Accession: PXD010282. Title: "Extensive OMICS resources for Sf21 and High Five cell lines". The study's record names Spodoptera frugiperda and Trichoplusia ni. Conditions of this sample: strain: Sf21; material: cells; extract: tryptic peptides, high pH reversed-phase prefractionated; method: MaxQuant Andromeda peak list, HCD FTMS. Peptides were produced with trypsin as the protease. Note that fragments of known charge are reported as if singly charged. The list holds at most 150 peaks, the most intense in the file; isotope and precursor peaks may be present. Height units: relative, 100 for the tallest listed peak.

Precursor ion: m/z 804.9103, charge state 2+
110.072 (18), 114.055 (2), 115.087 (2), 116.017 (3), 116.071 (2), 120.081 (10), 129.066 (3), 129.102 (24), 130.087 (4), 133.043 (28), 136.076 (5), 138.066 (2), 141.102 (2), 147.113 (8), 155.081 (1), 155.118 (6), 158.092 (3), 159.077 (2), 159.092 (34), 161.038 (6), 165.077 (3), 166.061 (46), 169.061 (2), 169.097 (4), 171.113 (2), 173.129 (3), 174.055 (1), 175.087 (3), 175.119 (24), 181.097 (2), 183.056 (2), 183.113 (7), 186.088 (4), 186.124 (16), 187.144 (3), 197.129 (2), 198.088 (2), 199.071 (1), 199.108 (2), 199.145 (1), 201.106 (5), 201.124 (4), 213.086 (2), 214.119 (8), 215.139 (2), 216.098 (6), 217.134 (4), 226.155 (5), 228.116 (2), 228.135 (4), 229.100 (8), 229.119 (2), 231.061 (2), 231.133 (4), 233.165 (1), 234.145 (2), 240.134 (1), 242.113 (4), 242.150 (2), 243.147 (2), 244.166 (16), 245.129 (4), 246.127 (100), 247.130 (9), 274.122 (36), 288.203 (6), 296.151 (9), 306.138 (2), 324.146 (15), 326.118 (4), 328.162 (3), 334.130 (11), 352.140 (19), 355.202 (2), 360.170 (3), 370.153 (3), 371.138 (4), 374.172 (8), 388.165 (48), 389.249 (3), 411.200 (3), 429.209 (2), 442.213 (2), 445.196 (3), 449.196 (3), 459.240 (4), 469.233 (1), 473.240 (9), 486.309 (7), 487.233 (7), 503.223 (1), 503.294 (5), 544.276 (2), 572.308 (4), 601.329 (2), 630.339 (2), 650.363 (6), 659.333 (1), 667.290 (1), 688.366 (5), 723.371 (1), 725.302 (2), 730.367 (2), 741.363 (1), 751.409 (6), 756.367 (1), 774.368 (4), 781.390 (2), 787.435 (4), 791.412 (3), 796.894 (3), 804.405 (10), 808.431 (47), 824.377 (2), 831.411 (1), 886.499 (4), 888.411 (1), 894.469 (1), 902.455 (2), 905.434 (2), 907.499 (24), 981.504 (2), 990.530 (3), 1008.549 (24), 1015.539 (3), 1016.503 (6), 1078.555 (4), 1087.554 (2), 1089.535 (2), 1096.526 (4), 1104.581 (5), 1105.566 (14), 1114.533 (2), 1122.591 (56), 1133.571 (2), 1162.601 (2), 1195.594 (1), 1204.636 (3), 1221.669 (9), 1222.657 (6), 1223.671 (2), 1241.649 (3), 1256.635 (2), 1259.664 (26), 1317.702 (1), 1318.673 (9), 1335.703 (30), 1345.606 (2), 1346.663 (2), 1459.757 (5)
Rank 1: C[Carbamidomethyl]INVNTVGTFNTIR, 99%
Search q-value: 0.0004 | Protein: 3-hydroxyacyl-CoA dehydrogenase type-2 (LOC118277867, A0A9R0DGT4) | Protein's organism: Spodoptera frugiperda | Precursor neutral mass: 1607.806 Da
Fragment ions:
a2+: 246.127
y10+: 1122.591
b3+: 388.165
y7+: 808.431
b2+: 274.122
y12+: 1335.703
a1+: 133.043
y1+: 175.119
y9+: 1008.549
y8+: 907.499
int. NV-CO: 186.124
y10-NH3+: 1105.566
imm F: 120.081
y11+: 1221.669
a2+ 13C: 247.130
y12-NH3+: 1318.673
int. NV: 214.119
int. TV-H2O: 183.113
b4+: 487.233
y2+: 288.203
y6+: 751.409
y5+: 650.363
int. NT: 216.098
y10-H2O+: 1104.581
y4+: 503.294
int. IN: 228.135
int. TV: 201.124
a4+: 459.240
b3-NH3+: 371.138
y7-NH3+: 791.412
y11-NH3+: 1204.636
y9-H2O+: 990.530
b3-H2O+: 370.153
int. TI-CO: 187.144
y1-NH3+: 158.092
int. TV-CO: 173.129
int. NVN: 328.162
a3+: 360.170
y3+: 389.249
int. NT-H2O: 198.088
int. TI: 215.139
int. TI-H2O: 197.129
int. GT: 159.077
int. NVNT: 429.209
y12-H2O+: 1317.702